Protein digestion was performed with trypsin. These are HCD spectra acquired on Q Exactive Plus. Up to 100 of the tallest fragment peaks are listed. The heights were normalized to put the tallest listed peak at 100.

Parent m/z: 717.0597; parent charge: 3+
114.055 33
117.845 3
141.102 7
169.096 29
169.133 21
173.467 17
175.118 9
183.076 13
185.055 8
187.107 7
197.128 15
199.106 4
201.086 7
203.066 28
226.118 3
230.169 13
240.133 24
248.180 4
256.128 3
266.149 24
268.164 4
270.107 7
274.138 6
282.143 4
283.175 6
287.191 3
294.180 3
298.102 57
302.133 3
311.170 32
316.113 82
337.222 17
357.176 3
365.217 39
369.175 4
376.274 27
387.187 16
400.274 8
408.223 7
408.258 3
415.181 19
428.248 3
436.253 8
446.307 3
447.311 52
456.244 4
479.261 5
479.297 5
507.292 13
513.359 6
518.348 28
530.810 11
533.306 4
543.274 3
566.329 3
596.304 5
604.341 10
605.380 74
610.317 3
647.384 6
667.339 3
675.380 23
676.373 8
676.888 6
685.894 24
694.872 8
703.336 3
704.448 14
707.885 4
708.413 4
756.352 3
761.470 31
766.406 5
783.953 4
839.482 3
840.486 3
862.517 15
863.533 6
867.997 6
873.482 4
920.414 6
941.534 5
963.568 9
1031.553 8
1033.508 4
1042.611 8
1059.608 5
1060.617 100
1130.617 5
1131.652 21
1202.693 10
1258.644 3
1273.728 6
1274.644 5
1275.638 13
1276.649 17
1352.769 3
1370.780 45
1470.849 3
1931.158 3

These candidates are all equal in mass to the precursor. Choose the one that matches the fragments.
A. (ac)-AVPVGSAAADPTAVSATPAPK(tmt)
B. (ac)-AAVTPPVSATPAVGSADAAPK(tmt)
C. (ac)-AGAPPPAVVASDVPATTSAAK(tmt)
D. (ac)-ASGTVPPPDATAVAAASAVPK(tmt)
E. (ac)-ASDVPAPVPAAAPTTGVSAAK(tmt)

Best fit: E

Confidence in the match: near certain
Peak annotations: y1 376.274, y2 447.311, y3 518.348, y4 605.380, y5 704.448, y6 761.470, y7 862.517, y8 963.568, y9 1060.617, y9^2 530.810, y10 1131.652, y10^2 566.329, y11 1202.693, y12 1273.728, y13 1370.780, y13^2 685.894, y15^2 783.953, y17^2 867.997, b1 114.055, b2 201.086, b3 316.113, b4 415.181, y9-H2O 1042.611, y13-H2O 1352.769, y13-H2O^2 676.888, b2-H2O 183.076, b3-H2O 298.102, a4 387.187, int(PA-CO) 141.102, int(PA) 169.096, int(VP-CO) 169.133, int(SD-H2O) 185.055, int(VS) 187.107, int(VP) 197.128, int(PT) 199.106, int(SD) 203.066, int(PAA) 240.133, int(PAP) 266.149, int(VPA) 268.164, int(PVP) 294.180, int(SDV) 302.133, int(PAAA) 311.170, int(PTTG) 357.176, int(VPAP) 365.217, int(PAAAP) 408.223, int(PVPAA) 436.253, int(PTTGV) 456.244, int(PVPAAA) 507.292, int(PAPVPA) 533.306, int(PTTGVS) 543.274, whole tag 230.169